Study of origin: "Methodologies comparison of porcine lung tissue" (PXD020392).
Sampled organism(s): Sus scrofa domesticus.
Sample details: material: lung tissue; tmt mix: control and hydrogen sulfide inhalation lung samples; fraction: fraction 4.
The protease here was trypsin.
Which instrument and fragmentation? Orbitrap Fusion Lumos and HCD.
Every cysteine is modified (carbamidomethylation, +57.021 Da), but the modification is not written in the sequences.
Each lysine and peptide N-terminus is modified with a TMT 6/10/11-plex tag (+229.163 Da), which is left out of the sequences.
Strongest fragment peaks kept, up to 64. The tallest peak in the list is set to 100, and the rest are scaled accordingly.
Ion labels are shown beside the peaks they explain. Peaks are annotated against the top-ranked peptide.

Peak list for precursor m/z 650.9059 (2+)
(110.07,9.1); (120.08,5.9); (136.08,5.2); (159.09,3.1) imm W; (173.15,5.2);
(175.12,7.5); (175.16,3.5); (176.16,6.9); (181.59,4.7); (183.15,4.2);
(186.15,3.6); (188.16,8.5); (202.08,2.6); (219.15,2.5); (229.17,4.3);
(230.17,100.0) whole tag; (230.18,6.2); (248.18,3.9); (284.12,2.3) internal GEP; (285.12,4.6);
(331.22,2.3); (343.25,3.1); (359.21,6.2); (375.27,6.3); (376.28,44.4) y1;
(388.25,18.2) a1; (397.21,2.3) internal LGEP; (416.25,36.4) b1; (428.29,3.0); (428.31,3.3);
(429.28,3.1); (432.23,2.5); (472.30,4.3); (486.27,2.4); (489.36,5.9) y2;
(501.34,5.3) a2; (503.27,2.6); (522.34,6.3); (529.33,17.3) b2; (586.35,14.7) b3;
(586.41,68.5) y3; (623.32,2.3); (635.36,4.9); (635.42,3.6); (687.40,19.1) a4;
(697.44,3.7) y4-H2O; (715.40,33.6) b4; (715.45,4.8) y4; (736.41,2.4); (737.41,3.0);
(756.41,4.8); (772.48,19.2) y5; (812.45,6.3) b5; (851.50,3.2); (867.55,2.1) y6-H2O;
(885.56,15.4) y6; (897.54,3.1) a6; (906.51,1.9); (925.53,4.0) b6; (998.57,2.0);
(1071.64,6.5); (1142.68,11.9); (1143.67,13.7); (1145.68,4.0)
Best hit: WLGEPIK, secure
Precursor error: +1.2 ppm
Intensity explained: 68%
Backbone bonds with an ion: 6 of 6
Precursor neutral mass: 1299.797 Da
Order not shown by the fragments: none